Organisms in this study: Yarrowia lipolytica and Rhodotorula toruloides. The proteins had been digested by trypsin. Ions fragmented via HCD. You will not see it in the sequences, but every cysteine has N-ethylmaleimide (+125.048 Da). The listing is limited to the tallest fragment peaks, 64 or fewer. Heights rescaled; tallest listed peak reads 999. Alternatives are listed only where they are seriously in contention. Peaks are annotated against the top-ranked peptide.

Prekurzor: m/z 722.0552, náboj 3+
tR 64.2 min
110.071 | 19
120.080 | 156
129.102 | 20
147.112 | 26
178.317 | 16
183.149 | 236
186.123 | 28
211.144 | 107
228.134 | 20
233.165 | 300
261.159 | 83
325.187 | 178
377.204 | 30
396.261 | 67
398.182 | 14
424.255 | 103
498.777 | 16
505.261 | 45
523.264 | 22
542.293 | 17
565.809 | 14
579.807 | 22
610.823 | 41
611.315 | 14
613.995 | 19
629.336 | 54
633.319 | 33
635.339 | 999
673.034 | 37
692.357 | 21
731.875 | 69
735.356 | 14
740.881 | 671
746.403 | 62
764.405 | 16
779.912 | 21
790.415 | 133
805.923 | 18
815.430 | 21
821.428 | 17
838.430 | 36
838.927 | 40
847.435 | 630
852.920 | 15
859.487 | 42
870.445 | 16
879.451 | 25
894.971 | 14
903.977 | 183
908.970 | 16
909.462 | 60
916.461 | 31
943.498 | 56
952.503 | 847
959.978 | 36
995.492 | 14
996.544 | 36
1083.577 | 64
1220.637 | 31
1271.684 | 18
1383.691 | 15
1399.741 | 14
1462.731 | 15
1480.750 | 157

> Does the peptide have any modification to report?
None.

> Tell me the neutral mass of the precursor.
Mass (neutral) 2163.144 Da, computed as (m/z − 1.00728) × 3.

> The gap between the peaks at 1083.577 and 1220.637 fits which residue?
The match is histidine (H): gap 137.060, residue mass 137.059.

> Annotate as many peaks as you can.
{"147.112": "y1 +K", "377.204": "y3 +TE", "505.261": "y5 +GA", "633.319": "y6 +Q", "746.403": "y7 +L", "859.487": "y8 +L", "996.544": "y9 +H", "498.777": "y9²⁺", "1083.577": "y10 +S", "542.293": "y10²⁺", "1220.637": "y11 +H", "610.823": "y11²⁺", "1383.691": "y12 +Y", "692.357": "y12²⁺", "1480.750": "y13 +P", "740.881": "y13²⁺", "790.415": "y14²⁺ +V", "847.435": "y15²⁺ +N", "903.977": "y16²⁺ +I", "952.503": "y17²⁺ +P", "635.339": "y17³⁺", "673.034": "y18³⁺ +L", "261.159": "b2 +FL", "129.102": "y1-H2O", "1462.731": "y13-H2O", "731.875": "y13-H2O²⁺", "838.430": "y15-H2O²⁺", "838.927": "y15-NH3²⁺", "894.971": "y16-H2O²⁺", "943.498": "y17-H2O²⁺", "233.165": "a2", "183.149": "int(LP-CO)", "211.144": "int(LP)", "228.134": "int(IN)", "325.187": "int(PIN)", "398.182": "int(PYH)", "424.255": "int(PINV)", "735.356": "int(PYHSHL)", "110.071": "imm H", "120.080": "imm F"}

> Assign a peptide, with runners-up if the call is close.
* FLPINVPYHSHLLQGATEK	99%